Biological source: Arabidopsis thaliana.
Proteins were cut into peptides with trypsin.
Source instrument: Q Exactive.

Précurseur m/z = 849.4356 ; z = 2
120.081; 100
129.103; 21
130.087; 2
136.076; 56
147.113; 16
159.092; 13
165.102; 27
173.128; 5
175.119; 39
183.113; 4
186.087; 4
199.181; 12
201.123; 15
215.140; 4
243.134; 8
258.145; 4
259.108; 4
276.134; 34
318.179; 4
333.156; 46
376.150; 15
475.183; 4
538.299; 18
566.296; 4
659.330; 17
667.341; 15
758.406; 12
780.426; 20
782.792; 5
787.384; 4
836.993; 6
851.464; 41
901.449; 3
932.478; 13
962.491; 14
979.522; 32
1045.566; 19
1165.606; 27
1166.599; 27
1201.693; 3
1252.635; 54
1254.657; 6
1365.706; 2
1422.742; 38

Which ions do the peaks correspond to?
imm(F) (120.08), imm(Y) (136.08), imm(W) (159.09), internal LS-CO (173.13), y(1) (175.12), internal LS-H2O (183.11), internal QG (186.09), internal LS (201.12), internal LE-CO (215.14), internal LE (243.13), internal GLS (258.15), b(2)-NH3 (259.11), b(2) (276.13), b(3) (333.16), y(4) (538.30), y(5) (667.34), y(6) (780.43), y(7) (851.46), y(8)-NH3 (962.49), y(8) (979.52), y(9) (1165.61), y(9) 13C (1166.60), y(10) (1252.64), y(11) (1365.71), y(12) (1422.74)

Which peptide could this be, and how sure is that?
1. FQGLSWQALETVYR | firm, 99%

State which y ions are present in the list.
y1, y4, y5, y6, y7, y8, y9, y10, y11 and y12.

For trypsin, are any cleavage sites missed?
Missed cleavages: none.

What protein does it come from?
Probable receptor-like protein kinase At5g59700 (At5g59700, Q9FN92), residues 191 to 204 (other genes whose proteins hold it: 3).

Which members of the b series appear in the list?
b2 and b3.